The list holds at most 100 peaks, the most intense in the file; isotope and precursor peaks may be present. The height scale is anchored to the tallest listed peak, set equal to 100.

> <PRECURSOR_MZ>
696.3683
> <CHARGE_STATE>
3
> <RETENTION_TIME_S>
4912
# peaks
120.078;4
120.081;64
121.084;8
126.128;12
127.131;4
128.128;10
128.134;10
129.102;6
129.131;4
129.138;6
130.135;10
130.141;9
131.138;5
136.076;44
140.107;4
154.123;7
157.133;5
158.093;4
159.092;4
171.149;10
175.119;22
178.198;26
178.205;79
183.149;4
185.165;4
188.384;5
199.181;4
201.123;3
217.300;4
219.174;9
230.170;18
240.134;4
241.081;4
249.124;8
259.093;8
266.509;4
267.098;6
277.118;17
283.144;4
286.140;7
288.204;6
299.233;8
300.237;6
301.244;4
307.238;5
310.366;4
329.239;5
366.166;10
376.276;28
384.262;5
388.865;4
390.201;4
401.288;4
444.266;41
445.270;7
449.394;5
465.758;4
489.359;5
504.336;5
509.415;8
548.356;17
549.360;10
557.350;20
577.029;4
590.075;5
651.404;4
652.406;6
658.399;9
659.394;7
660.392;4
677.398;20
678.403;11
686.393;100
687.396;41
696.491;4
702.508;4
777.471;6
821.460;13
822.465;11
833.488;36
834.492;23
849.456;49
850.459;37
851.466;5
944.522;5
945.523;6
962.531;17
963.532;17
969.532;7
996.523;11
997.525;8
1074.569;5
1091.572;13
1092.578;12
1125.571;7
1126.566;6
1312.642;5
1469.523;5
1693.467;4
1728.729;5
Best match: (+229.16)-VDLEYFEEGVEFLLR, probability 99%
Theoretical neutral mass: 2086.0826 Da | Bonds covered: 13 of 14 | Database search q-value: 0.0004 | Protein match: Bile acid-CoA:amino acid N-acyltransferase (Baat, Q91X34) | Location: 206-220 | Observed mass: 2086.083 Da | Order not fixed by the main ion series: G9-V10
Fragment ions: 120.081 imm(F), 121.084 imm(F) isotope, 126.128 reporter, 127.131 reporter, 128.128 reporter, 128.134 reporter, 129.131 reporter, 129.138 reporter, 130.135 reporter, 130.141 reporter, 131.138 reporter, 136.076 imm(Y), 158.093 y1-NH3, 175.119 y1, 230.170 cleaved tag, 241.081 internal-EE-H2O, 249.124 internal-FE-CO, 259.093 internal-EE, 277.118 internal-FE, 286.140 internal-EGV, 288.204 y2, 301.244 a1, 329.239 b1, 384.262 y3-NH3, 390.201 internal-EFL, 401.288 y3, 444.266 b2, 445.270 b2 isotope, 548.356 y4, 549.360 y4 isotope, 557.350 b3, 658.399 a4, 659.394 y5-H2O, 660.392 y5-H2O isotope, 677.398 y5, 678.403 y5 isotope, 686.393 b4, 687.396 b4 isotope, 821.460 a5, 822.465 a5 isotope, 833.488 y7, 834.492 y7 isotope, 849.456 b5, 850.459 b5 isotope, 851.466 b5 2nd isotope, 944.522 y8-H2O, 962.531 y8, 963.532 y8 isotope, 996.523 b6, 997.525 b6 isotope, 1091.572 y9, 1092.578 y9 isotope, 1125.571 b7, 1126.566 b7 isotope

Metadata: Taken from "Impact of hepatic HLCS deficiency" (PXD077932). The sample was prepared from Mus musculus. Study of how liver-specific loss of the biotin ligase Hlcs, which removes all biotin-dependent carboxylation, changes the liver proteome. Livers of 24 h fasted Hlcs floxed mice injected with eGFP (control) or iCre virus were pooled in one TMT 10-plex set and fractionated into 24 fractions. Experimental condition: run type: fraction series; material: liver; genotype: Hlcs floxed; time: 24 h fasted; tmt mix: eGFP-injected control and iCre-injected Hlcs liver knockout; fraction: 3. Digestion of the proteins employed trypsin. Acquisition details: instrument Orbitrap Fusion Lumos, fragmentation HCD.